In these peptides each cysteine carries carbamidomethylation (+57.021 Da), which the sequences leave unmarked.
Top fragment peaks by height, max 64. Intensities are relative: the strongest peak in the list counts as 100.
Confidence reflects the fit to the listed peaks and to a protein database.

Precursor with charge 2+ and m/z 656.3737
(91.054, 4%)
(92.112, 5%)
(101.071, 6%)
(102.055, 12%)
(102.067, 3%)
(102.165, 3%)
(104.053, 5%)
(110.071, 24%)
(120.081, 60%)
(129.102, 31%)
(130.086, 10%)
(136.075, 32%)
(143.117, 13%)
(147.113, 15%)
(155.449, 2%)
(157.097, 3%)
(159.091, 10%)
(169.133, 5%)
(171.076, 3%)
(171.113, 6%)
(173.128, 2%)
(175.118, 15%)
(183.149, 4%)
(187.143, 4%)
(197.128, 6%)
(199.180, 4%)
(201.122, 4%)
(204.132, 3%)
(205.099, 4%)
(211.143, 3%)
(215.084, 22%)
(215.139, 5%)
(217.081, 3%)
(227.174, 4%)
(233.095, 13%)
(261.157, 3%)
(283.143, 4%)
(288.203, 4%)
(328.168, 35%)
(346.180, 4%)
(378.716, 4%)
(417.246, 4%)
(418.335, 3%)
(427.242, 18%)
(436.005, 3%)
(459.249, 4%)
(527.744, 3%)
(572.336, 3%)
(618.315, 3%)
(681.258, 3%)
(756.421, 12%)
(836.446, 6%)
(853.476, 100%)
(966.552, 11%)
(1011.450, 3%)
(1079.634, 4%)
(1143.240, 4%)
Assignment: MTILPPLEEIR - 0.99
Modifications: none
Explained intensity: 52%
Backbone bonds with an ion: 7 of 10
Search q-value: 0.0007
Organism: Mytilus edulis
Order not fixed by the main ion series: M1-T2, P6-E8
Explained peaks:
mz,ion
175.118,y1
288.203,y2
417.246,y3
756.421,y6
378.716,y6²⁺
853.476,y7
427.242,y7²⁺
966.552,y8
1079.634,y9
233.095,b2
346.180,b3
836.446,y7-NH3
215.084,b2-H2O
328.168,b3-H2O
205.099,a2
183.149,internal LP-CO
187.143,internal TI-CO
197.128,internal TI-H2O
199.180,internal IL-CO
211.143,internal LP
215.139,internal TI
227.174,internal IL
102.055,E immonium
104.053,M immonium

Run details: This sample is of Mytilus edulis origin. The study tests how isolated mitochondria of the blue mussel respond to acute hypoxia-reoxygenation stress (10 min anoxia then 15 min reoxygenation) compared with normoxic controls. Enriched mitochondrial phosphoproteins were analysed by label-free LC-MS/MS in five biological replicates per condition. The sample: material: digestive gland mitochondria; extract: phosphoprotein enrichment; treatment: hypoxia-reoxygenation (10 min anoxia, 15 min reoxygenation). Digestion protease: trypsin. The peptides were measured on Q Exactive.